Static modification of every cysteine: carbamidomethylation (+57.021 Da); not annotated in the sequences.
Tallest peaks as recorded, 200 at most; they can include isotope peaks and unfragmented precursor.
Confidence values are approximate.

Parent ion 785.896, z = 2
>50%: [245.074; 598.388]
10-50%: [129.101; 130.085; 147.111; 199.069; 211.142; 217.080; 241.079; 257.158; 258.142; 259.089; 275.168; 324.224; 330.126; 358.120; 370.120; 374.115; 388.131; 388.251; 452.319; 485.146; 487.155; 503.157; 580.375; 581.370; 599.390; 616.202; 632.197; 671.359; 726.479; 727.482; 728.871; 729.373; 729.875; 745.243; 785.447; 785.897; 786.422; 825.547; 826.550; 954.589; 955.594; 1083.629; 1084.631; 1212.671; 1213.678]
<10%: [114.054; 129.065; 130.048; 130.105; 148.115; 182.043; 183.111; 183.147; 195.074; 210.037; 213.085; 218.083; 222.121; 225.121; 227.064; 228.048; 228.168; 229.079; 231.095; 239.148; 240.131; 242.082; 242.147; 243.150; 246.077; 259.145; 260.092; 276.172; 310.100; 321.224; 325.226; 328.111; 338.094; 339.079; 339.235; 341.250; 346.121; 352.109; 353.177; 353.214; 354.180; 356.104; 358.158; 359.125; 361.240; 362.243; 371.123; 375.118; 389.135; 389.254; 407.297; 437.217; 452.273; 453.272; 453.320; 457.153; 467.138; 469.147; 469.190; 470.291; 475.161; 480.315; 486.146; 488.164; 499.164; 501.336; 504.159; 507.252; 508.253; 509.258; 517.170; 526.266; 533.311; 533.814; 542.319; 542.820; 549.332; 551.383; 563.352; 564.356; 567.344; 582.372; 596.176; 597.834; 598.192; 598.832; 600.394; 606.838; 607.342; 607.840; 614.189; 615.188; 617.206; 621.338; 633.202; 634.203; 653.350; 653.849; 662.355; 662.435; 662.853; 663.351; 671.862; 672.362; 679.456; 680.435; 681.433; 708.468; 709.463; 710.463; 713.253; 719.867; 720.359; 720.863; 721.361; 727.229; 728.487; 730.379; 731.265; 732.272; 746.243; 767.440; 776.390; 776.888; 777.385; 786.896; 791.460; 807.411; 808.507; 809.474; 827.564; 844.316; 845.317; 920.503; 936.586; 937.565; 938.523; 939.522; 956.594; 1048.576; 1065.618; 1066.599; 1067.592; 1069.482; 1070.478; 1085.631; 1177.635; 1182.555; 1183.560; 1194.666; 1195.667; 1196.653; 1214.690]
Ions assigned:
y1-H2O+	129.101
y1-NH3+	130.085
y1-H2O+ isotope	130.105
y1+	147.111
y1+ isotope	148.115
internal-PI-CO	183.147
internal-PI	211.142
internal-DE-CO	217.080
internal-DE-CO isotope	218.083
internal-DE-H2O	227.064
internal-VK	228.168
internal-EE-CO	231.095
internal-EE-H2O	241.079
internal-EE-H2O isotope	242.082
internal-LQ	242.147
internal-LQ isotope	243.150
internal-DE	245.074
internal-DE isotope	246.077
y2-H2O+	257.158
y2-NH3+	258.142
internal-EE	259.089
y2-NH3+ isotope	259.145
internal-EE isotope	260.092
y2+	275.168
y2+ isotope	276.172
internal-PIL	324.224
internal-PIL isotope	325.226
internal-KPI	339.235
internal-DEE-H2O	356.104
internal-EEV	358.158
internal-EEE-H2O	370.120
internal-EEE-H2O isotope	371.123
internal-DEE	374.115
internal-DEE isotope	375.118
internal-EEE	388.131
y3+	388.251
internal-EEE isotope	389.135
y3+ isotope	389.254
internal-KPIL	452.319
internal-KPIL isotope	453.320
y4+	501.336
internal-DEEE	503.157
internal-DEEE isotope	504.159
internal-EEEE	517.170
y9-H2O++	533.311
y9-H2O++ isotope	533.814
y9++	542.319
y9++ isotope	542.820
y10-H2O++	597.834
y5+	598.388
y5+ isotope	599.390
y5+ 2nd isotope	600.394
y10++	606.838
y10++ isotope	607.342
y10++ 2nd isotope	607.840
y11-H2O++	662.355
y11-NH3++	662.853
y11-NH3++ isotope	663.351
y11++	671.359
y11++ isotope	671.862
y11++ 2nd isotope	672.362
y12-H2O++	719.867
y12-NH3++	720.359
y12-NH3++ isotope	720.863
y12-NH3++ 2nd isotope	721.361
y6+	726.479
y6+ isotope	727.482
y6+ 2nd isotope	728.487
y12++	728.871
y12++ isotope	729.373
y12++ 2nd isotope	729.875
y12++ 3rd isotope	730.379
parent-H2O++	776.888
parent-H2O++ isotope	777.385
parent++	785.897
y7+	825.547
y7+ isotope	826.550
y8-H2O+	936.586
y8-NH3+	937.565
y8+	954.589
y8+ isotope	955.594
y8+ 2nd isotope	956.594
y9-H2O+	1065.618
y9-NH3+	1066.599
y9+	1083.629
y9+ isotope	1084.631
y9+ 2nd isotope	1085.631
y10-H2O+	1194.666
y10-H2O+ isotope	1195.667
y10+	1212.671
y10+ isotope	1213.678
y10+ 2nd isotope	1214.690
Ranked matches:
1. (+43.01)-ADEEEEVKPILQK: 99%
Chemical formula: C67H111N17O26 | Intensity explained: 67% | Protein match: Tetratricopeptide repeat protein 5 (TTC5, Q8N0Z6) | Organism: Homo sapiens | Measured neutral mass: 1569.777 Da | Order not fixed by the main ion series: none

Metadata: Organism: Homo sapiens. Peptides were fragmented with HCD.